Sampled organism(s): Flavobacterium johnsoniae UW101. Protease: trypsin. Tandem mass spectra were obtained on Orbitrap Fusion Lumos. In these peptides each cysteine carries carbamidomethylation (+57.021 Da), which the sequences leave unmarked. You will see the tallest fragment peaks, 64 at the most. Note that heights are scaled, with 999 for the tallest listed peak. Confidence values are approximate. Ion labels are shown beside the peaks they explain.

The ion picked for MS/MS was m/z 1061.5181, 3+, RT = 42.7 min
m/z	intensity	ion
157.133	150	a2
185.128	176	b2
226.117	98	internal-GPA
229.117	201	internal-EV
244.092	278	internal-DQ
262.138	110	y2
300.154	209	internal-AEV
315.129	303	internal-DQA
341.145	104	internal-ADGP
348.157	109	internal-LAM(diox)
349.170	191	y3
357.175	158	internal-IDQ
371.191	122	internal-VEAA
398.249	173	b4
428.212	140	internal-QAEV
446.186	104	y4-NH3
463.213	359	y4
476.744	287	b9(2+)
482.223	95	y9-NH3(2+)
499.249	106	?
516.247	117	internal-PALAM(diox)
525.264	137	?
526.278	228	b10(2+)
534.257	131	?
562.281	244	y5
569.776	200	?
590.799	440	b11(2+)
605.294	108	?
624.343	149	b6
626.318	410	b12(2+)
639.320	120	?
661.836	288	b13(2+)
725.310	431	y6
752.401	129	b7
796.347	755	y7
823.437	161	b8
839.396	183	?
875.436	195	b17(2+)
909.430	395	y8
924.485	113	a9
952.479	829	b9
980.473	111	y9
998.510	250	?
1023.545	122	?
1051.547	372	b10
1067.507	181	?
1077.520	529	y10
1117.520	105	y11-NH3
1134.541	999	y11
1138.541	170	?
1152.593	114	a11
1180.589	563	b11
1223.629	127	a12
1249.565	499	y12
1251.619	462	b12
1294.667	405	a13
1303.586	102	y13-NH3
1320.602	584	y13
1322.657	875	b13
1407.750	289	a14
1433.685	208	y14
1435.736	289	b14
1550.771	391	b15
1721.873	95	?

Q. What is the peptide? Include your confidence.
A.
  IAGRPEQAEVEAAIDQAIADGPALAM(diox)VNSDK: probable, 90%

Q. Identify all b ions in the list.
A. b2, b4, b6, b7, b8, b9, b10, b11, b12, b13, b14, b15 and b17.

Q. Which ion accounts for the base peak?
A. The ion y11 accounts for m/z 1134.541: the last 11 residues (GPALAMVNSDK), charge 1+.